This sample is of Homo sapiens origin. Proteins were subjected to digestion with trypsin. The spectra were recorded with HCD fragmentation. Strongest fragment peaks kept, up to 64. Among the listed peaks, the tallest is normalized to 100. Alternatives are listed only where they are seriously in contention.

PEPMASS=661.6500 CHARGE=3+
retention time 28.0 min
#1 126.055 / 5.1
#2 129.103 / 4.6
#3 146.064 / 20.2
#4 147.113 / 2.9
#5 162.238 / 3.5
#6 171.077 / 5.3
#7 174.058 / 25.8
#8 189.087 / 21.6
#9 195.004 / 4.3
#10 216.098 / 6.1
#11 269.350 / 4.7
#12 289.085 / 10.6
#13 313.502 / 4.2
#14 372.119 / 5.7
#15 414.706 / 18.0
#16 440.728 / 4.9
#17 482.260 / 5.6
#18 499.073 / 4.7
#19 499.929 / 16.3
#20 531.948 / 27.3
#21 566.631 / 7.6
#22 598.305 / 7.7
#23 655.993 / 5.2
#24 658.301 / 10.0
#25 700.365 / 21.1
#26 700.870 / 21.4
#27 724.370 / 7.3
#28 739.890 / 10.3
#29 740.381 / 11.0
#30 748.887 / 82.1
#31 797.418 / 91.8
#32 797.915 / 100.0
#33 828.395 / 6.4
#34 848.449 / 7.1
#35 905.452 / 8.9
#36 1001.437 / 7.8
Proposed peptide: [+42.0106]-MDTPPPEERLEKQNEK
Assignment confidence: 0.90
PTMs: acetylation on the N-terminus | Monoisotopic mass: 1981.9415 Da | Organism: Homo sapiens | Measured neutral mass: 1981.928 Da
Fragment assignments: 797.915 is y13++ isotope | 797.418 is y13++ | 748.887 is y12++ | 531.948 is y13+++ | 174.058 is b1 | 700.870 is y11++ isotope | 700.365 is y11++ | 146.064 is a1 | 740.381 is y12-NH3++ | 289.085 is b2 | 739.890 is y12-H2O++ | 905.452 is y15++ | 372.119 is b3-H2O | 129.103 is y1-H2O | 147.113 is y1